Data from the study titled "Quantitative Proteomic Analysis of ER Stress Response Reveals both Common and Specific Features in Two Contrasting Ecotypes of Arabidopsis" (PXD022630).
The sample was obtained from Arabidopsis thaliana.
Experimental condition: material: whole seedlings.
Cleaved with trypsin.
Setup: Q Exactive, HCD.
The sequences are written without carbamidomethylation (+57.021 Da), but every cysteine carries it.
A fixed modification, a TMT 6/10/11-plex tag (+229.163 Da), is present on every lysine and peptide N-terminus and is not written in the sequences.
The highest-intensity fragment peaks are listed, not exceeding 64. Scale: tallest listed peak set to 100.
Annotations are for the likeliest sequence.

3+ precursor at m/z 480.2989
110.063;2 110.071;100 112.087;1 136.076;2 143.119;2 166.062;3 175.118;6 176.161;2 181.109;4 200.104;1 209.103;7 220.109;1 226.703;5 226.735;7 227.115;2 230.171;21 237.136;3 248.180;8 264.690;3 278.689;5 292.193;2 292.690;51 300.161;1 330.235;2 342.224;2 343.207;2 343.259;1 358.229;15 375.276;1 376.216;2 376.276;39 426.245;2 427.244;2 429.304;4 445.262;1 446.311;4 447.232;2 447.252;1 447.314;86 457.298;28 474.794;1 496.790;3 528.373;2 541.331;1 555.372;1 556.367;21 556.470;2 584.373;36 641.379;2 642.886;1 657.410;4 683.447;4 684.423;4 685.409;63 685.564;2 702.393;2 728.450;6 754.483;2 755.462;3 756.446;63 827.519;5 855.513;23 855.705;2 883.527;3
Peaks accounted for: y1 +K = 376.276, y2 +A = 447.314, y3 +H = 584.373, y3²⁺ = 292.690, y4 +V = 683.447, y4²⁺ = 342.224, y5 +A = 754.483, y6 +E = 883.527, y8²⁺ +VV = 541.331, b1 +Q = 358.229, b2 +V = 457.298, b3 +V = 556.367, b4 +E = 685.409, b5 +A = 756.446, b6 +V = 855.513, b7²⁺ +H = 496.790, a1 = 330.235, a2 = 429.304, a3 = 528.373, a4 = 657.410, a5 = 728.450, a6 = 827.519, int. HA-CO = 181.109, int. HA = 209.103, int. VH = 237.136, int. VEA = 300.161, H immonium = 110.071, cleaved tag = 230.171
Proposed peptides:
  QVVEAVHAK	90%
Formula: C59[13C]8H113N15[15N]2O17
Theoretical neutral mass: 1437.8709 Da
Backbone bonds with an ion: 8 of 8
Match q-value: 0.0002
Observed mass: 1437.875 Da
Order taken from the database: none